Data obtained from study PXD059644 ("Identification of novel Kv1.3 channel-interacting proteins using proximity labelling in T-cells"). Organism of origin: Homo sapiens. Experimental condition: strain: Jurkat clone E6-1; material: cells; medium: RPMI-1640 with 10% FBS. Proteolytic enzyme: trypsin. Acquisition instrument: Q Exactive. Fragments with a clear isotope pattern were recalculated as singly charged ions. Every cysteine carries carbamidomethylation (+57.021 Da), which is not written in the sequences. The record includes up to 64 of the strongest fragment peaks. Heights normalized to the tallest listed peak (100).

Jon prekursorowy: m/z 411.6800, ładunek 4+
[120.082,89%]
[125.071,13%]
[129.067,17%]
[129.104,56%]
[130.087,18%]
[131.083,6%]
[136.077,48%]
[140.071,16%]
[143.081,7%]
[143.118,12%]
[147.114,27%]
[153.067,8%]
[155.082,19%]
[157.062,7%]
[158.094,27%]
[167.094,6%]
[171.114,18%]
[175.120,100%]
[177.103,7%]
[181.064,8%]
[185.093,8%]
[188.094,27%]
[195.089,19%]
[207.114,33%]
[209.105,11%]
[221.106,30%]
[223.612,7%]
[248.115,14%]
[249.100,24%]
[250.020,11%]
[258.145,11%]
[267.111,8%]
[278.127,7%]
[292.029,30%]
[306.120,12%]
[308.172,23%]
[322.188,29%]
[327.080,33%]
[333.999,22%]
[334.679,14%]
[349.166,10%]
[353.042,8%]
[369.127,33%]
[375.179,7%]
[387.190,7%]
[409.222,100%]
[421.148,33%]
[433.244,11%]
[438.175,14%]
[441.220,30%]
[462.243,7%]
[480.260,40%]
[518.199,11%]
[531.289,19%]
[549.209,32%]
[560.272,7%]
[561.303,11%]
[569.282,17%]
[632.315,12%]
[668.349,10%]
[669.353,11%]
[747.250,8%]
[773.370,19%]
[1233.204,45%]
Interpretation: QGHDQMSSGFQHER
Confidence: good
PTMs: none
Elemental formula: C66H98N24O24S
Bonds covered: 5 of 13
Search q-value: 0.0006
Taxon: Homo sapiens
Interpreted peaks: y1 175.12, imm. F 120.08, b4-NH3 421.15, b5-NH3 549.21, y3 441.22, a2 158.09, y6 773.37, y4 569.28, b4 438.18, b3-NH3 306.12, y6++ 387.19